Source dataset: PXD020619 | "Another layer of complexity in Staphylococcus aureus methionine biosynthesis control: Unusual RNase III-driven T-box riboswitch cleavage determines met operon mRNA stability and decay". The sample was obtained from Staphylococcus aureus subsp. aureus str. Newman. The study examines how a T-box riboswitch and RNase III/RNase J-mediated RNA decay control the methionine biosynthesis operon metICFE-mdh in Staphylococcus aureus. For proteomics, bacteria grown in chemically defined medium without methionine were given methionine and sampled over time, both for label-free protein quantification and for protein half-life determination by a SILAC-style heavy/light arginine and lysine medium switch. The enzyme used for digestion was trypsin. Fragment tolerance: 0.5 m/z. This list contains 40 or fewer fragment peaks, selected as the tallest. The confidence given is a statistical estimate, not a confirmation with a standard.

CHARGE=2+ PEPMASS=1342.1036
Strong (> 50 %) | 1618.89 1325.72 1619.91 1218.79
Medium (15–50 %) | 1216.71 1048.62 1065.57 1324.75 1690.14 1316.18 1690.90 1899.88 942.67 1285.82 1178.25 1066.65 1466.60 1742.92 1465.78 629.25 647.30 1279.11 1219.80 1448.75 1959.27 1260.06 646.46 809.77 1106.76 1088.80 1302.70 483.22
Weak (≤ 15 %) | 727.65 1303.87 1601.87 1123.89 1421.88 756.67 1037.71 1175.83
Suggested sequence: NHC[Carbamidomethyl]AYPNHAPTSDIYWNNIETR[Label:13C(6)15N(4)]
Match confidence: 0.90
Mods: carbamidomethylation on C3 and a heavy SILAC label on R22
Elemental formula: C110[13C]6H165N31[15N]4O37S
Theoretical neutral mass: 2682.1909 Da
Error: +0.7 ppm
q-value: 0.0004
Species: Staphylococcus aureus
Order taken from the database: N1-H2, C3-A4, P6-H8, P10-D13, I14-Y15, N17-R22
What each peak is: 483.22 -> b4, 629.25 -> b5-NH3, 646.46 -> b5, 756.67 -> y6, 942.67 -> y7, 1037.71 -> a9, 1048.62 -> b9-NH3, 1065.57 -> b9, 1066.65 -> b9 M+1, 1216.71 -> y20^2, 1218.79 -> y9, 1219.80 -> y9 M+1, 1448.75 -> b13-NH3, 1465.78 -> b13, 1466.60 -> b13 M+1, 1601.87 -> y13-NH3, 1618.89 -> y13, 1619.91 -> y13 M+1, 1690.14 -> y14